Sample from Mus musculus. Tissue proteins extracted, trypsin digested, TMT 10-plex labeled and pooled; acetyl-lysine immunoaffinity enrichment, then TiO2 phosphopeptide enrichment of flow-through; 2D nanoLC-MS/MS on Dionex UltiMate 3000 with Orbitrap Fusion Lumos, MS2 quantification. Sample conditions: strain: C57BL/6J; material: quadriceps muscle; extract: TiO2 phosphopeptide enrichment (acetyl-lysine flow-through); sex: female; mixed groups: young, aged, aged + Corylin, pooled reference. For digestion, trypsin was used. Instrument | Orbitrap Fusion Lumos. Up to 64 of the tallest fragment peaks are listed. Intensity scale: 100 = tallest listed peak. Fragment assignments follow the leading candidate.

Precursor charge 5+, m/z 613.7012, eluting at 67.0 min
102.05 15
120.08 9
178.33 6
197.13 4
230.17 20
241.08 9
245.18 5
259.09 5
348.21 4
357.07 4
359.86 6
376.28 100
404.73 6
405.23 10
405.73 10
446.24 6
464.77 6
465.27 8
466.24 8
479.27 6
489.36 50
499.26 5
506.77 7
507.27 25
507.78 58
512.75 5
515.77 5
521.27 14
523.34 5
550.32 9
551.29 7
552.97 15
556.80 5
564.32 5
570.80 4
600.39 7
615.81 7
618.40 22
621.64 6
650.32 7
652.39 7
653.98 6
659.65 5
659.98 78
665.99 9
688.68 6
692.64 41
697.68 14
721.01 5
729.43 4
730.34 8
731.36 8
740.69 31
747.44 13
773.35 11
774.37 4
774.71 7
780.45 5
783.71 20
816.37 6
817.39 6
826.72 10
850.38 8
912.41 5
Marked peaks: 376.28 -> y1, 489.36 -> y2, 245.18 -> y2++, 618.40 -> y3, 747.44 -> y4, 446.24 -> b2, 466.24 -> b6++, 515.77 -> b7++, 551.29 -> b8++, 615.81 -> b9++, 692.64 -> b14+++, 730.34 -> b15+++, 773.35 -> b16+++, 816.37 -> b17+++, 600.39 -> y3-H2O, 729.43 -> y4-H2O, 650.32 -> b10-H3PO4++, 102.05 -> imm E, 230.17 -> tag ion
Candidate peptides:
1) (+229.16)-SEERAEVAES(+79.97)K(+229.16)C(+45.99)GDLEEELK(+229.16) 99%
Chemical formula: C116[13C]12H214N28[15N]3O48PS2
Mass error: -1.8 ppm
From protein: Tropomyosin beta chain (Tpm2, P58774)
Position in protein: 179-198
Neutral mass: 3063.470 Da